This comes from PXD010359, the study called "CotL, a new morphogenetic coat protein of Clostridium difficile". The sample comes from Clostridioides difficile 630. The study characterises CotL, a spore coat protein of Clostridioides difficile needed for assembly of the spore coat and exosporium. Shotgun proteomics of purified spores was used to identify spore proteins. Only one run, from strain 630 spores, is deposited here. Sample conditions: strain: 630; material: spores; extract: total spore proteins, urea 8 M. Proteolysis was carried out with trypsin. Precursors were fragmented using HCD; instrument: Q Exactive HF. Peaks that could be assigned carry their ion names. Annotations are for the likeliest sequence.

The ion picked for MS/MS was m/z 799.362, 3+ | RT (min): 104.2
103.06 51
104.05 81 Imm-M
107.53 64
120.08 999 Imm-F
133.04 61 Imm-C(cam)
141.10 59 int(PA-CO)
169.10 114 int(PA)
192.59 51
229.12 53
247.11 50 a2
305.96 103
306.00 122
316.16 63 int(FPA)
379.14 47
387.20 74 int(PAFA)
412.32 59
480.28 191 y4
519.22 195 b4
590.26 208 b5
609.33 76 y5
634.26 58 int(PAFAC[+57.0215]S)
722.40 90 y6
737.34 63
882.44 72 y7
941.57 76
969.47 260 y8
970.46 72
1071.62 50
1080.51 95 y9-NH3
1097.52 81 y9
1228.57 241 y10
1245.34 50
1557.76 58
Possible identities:
#1 [-17.0265]-QYFPAFAC[+57.0215]SIMQSC[+57.0215]LEYGLK (99%)
Mods: cyclisation to pyroglutamate on the N-terminus, carbamidomethylation on C8 and carbamidomethylation on C14 | Monoisotopic mass: 2395.0687 Da | Bonds covered: 9 of 19 | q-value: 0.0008 | Species: Clostridioides difficile | Observed mass: 2395.064 Da